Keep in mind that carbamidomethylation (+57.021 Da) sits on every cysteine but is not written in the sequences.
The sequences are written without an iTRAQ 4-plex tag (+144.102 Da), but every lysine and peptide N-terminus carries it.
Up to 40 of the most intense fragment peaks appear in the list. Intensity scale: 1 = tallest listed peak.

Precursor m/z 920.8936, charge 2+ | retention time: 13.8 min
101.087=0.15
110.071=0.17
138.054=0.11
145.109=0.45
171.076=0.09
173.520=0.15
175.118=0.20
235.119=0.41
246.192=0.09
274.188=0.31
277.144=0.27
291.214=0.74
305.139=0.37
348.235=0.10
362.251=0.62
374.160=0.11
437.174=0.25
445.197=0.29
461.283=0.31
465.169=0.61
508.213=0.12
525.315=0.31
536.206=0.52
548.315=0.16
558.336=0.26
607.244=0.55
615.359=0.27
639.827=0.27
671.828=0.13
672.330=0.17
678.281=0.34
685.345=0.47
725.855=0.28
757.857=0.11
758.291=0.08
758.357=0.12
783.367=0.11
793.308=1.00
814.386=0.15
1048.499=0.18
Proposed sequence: CCAAADPHECYAK
Chance of being right: 0.90
Chemical formula: C70[13C]6H117N21[15N]2O24S3 | Monoisotopic mass: 1839.7946 Da | Mass error: -11.9 ppm | Cleavages seen: 11 of 12 | Protein match: Albumin (ALB, P02768) | Organism: Homo sapiens
Marked peaks: 110.071 (immonium H) | 145.109 (whole tag) | 235.119 (internal PH) | 274.188 (y1-NH3) | 277.144 (a1) | 291.214 (y1) | 305.139 (b1) | 362.251 (y2) | 437.174 (a2) | 465.169 (b2) | 508.213 (a3) | 525.315 (y3) | 536.206 (b3) | 607.244 (b4) | 678.281 (b5) | 685.345 (y4) | 758.291 (internal PHECYA) | 793.308 (b6) | 814.386 (y5) | 1048.499 (y7)

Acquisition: The sample under study is from Homo sapiens. Proteolysis: trypsin. The fragmentation method was HCD, and the measurements were made on LTQ Orbitrap.